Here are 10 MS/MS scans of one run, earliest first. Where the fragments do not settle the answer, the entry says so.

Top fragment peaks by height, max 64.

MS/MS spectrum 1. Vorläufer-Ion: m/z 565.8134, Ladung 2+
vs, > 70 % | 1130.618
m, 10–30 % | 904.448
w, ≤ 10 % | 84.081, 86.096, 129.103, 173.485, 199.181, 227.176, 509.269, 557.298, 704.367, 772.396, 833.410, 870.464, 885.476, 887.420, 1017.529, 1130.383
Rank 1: LLAESRAEKN (70%); alternatively IIAEKDANRT (30%)
Peak annotations under the best match: 1130.62 -> parent, 904.45 -> y_8, 86.10 -> Imm-L/I, 199.18 -> a_2, 887.42 -> y_8-NH3, 227.18 -> b_2, 557.30 -> parent-NH3 2+, 870.46 -> b_8, 833.41 -> y_7, 1017.53 -> y_9, 509.27 -> y_9 2+, 704.37 -> y_6, 84.08 -> Imm-K-NH3

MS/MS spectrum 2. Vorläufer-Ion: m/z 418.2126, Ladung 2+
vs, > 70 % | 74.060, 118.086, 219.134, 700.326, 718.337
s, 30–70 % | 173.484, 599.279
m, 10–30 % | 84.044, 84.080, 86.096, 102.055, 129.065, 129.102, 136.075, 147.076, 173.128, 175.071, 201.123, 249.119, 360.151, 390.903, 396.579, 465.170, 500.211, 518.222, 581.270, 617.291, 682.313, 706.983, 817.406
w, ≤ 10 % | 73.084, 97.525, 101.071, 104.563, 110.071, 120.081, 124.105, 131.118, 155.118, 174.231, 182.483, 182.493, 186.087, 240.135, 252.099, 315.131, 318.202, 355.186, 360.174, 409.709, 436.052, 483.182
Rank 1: SSGQGTVTV (90%)
Modifications: none | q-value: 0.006 | Organism: Homo sapiens | Order taken from the database: G3-Q4, G5-T6
Peak annotations: 219.13 -> y_2, 118.09 -> y_1, 718.34 -> b_8, 700.33 -> b_8-H2O, 74.06 -> Imm-T, 599.28 -> b_7-H2O, 617.29 -> b_7, 147.08 -> a_2, 201.12 -> y_2-H2O, 175.07 -> b_2, 500.21 -> b_6-H2O, 360.15 -> b_4, 518.22 -> b_6, 84.04 -> Imm-Q-NH3, 101.07 -> Imm-Q, 186.09 -> int(GQ), 318.20 -> y_3

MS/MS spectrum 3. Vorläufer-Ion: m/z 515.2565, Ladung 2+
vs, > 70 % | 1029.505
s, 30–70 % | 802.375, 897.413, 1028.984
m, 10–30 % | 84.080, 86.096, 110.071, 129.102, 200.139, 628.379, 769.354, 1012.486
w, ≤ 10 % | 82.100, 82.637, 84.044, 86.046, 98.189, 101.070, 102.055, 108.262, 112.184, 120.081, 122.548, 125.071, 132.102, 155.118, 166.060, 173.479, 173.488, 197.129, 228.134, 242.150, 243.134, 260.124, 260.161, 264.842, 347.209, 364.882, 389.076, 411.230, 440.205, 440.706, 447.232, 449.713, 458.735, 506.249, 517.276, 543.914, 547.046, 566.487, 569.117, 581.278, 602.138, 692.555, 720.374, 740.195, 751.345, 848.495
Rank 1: no confident match

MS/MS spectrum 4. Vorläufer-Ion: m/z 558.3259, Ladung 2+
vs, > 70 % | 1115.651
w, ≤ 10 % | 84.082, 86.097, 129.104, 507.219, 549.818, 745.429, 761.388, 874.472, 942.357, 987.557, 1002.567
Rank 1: KLEEKRAEL (55%); alternatively KLESEIQRL (35%)
Peak annotations under the best match: 874.47 -> y_7, 84.08 -> Imm-K-NH3, 987.56 -> y_8, 86.10 -> Imm-L/I, 745.43 -> y_6, 549.82 -> parent-NH3 2+

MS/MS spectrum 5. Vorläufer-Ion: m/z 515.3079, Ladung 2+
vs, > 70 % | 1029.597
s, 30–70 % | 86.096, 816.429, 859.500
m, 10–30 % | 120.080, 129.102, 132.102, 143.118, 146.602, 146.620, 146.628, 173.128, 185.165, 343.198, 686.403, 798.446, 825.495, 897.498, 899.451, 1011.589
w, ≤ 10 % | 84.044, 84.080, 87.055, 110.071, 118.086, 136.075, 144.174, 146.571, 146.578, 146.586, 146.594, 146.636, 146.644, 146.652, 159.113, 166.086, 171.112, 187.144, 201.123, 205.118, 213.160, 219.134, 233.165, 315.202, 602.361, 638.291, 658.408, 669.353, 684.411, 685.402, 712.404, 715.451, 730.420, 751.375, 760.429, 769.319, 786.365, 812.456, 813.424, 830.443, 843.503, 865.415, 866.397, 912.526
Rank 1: AVGSGARLISV (75%)
Peak annotations: 86.10 -> Imm-L/I, 859.50 -> y_9, 143.12 -> a_2, 825.50 -> b_9, 912.53 -> b_10, 205.12 -> y_2, 171.11 -> b_2, 118.09 -> y_1, 684.41 -> a_8, 715.45 -> y_7, 712.40 -> b_8

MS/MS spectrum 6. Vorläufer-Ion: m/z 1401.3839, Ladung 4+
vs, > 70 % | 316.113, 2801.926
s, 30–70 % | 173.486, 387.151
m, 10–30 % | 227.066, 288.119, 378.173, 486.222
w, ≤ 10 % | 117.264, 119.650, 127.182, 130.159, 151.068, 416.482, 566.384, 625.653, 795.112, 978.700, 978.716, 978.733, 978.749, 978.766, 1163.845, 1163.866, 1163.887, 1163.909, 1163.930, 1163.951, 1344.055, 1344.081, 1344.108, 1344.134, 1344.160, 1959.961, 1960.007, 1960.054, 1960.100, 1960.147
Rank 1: no confident match

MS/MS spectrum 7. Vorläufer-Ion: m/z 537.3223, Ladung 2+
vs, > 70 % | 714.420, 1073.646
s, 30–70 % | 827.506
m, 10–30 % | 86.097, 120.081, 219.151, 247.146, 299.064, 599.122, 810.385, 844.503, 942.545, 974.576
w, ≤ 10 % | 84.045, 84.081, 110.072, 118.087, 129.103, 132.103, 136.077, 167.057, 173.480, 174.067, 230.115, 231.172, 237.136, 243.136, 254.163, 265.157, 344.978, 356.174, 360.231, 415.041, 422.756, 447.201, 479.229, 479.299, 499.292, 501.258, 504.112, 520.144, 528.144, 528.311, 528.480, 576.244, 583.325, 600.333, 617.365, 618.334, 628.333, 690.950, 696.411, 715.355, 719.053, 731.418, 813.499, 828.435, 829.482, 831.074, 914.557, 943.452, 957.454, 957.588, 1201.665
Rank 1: VFLPRVTEL (95%)
Modifications: none | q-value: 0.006 | Organism: Homo sapiens | Order taken from the database: R5-T7
Peak annotations: 1073.65 -> parent, 714.42 -> y_6, 827.51 -> y_7, 86.10 -> Imm-L/I, 247.15 -> b_2, 120.08 -> Imm-F, 219.15 -> a_2, 942.55 -> b_8, 974.58 -> y_8, 360.23 -> b_3, 132.10 -> y_1, 813.50 -> b_7, 696.41 -> y_6-H2O, 243.14 -> y_2-H2O, 600.33 -> y_5-NH3, 254.16 -> int(PR), 84.05 -> Imm-E-H2O, 914.56 -> a_8, 583.33 -> int(PRVTE), 617.37 -> y_5

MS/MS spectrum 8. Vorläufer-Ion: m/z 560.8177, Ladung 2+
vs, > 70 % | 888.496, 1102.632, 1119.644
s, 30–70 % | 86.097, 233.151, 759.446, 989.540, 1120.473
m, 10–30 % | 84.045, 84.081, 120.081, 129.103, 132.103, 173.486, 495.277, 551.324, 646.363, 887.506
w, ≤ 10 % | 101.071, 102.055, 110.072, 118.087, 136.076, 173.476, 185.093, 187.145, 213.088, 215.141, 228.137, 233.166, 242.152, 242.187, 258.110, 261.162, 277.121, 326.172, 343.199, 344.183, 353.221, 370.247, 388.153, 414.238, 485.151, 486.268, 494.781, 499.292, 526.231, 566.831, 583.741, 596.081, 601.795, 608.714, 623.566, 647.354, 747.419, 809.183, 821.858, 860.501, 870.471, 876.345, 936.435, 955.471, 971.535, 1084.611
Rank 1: no peptide assigned

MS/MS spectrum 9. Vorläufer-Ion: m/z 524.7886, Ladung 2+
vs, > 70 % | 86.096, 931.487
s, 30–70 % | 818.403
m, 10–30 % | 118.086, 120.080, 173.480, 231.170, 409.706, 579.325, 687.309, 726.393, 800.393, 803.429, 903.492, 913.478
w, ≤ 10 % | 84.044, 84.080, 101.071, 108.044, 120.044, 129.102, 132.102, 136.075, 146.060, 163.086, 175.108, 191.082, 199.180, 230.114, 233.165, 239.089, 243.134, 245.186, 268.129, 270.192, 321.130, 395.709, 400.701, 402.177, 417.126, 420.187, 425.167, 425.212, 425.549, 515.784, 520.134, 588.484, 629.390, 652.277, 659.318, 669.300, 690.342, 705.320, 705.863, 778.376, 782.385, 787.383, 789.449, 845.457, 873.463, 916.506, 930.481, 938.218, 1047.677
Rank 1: no peptide assigned

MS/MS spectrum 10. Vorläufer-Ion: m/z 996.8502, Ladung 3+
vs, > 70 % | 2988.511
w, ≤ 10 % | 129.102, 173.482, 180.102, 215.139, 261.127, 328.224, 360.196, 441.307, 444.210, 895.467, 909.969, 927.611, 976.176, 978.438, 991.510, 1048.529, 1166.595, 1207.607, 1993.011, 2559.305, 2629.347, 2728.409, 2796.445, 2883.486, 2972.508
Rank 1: none found

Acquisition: The sample material stems from Homo sapiens. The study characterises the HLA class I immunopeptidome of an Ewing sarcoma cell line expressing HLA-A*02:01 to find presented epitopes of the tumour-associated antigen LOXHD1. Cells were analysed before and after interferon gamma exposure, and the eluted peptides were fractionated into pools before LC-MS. No digest: the peptides were measured without adding a protease. Mass spectrometer used: Orbitrap Fusion.